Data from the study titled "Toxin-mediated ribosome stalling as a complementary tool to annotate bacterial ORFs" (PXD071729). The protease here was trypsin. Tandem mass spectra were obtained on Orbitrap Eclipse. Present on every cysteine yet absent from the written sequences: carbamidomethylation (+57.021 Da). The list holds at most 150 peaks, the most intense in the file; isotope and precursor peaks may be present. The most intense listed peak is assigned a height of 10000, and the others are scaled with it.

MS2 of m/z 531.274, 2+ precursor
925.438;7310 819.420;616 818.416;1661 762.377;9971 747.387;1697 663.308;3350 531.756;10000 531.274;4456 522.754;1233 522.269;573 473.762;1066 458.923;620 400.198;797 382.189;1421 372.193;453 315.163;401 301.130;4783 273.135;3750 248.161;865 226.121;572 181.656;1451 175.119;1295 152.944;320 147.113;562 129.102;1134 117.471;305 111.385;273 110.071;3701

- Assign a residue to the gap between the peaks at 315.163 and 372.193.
  Gap of 57.030 observed, consistent with residue mass 57.021 for glycine (G).

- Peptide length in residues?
  Peptide length = 10 residues.

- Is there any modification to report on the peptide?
  No, nothing to report.

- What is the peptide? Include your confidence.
  1. DKAGHSAFTK 99%

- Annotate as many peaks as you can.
  110.071 imm. H, 129.102 y1-18, 147.113 y1, 226.121 b2-18, 248.161 y2, 315.163 b3, 372.193 b4, 473.762 y9^2, 522.269 prec-18^2, 522.754 prec-17^2, 531.274 prec^2, 747.387 y7, 818.416 y8, 819.420 y8+i

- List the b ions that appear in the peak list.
  b3 and b4.

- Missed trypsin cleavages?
  1 in total, after K2.

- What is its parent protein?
  Antitoxin RelJ (relJ, P9WF25), residues 69 to 78.